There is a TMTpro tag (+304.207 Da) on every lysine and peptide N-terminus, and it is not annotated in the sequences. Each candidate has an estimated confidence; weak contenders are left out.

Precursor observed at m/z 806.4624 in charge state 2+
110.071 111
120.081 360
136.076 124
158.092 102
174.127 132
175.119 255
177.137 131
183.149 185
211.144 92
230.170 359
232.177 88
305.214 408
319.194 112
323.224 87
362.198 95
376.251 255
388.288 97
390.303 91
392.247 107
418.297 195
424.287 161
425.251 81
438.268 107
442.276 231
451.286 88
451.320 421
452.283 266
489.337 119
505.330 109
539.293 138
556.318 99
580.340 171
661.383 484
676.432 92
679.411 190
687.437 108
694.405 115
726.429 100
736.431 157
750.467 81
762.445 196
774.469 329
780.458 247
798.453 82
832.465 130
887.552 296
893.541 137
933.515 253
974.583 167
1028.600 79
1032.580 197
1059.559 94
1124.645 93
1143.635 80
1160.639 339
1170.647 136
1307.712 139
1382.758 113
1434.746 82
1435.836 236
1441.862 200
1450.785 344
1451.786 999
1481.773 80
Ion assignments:
m/z 175.119: y1
m/z 442.276: y4
m/z 556.318: y5
m/z 832.465: y7
m/z 933.515: y8
m/z 1032.580: y9
m/z 1160.639: y10
m/z 452.283: b1
m/z 580.340: b2
m/z 679.411: b3
m/z 780.458: b4
m/z 893.541: b5
m/z 1170.647: b7
m/z 158.092: y1-NH3
m/z 425.251: y4-NH3
m/z 539.293: y5-NH3
m/z 762.445: b4-H2O
m/z 424.287: a1
m/z 120.081: Imm-F
m/z 136.076: Imm-Y
m/z 305.214: cleaved tag
Peptide matches:
1. FQVTLYNPLGR - 0.99
Modifications: only the fixed ones
Molecular formula: C69[13C]7H119N17[15N]2O19
Explained intensity: 36%
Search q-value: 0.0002
Taxon: Mus musculus
Residues whose order the peaks leave open: P8-G10

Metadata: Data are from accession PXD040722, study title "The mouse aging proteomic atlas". The sample was prepared from Mus musculus. Sample details: strain: C57BL/6J; genotype: wild type; mixed in run: ages 6, 15, 24 and 30 months. The proteins were cleaved with trypsin. Note that the instrument was Orbitrap Fusion Lumos.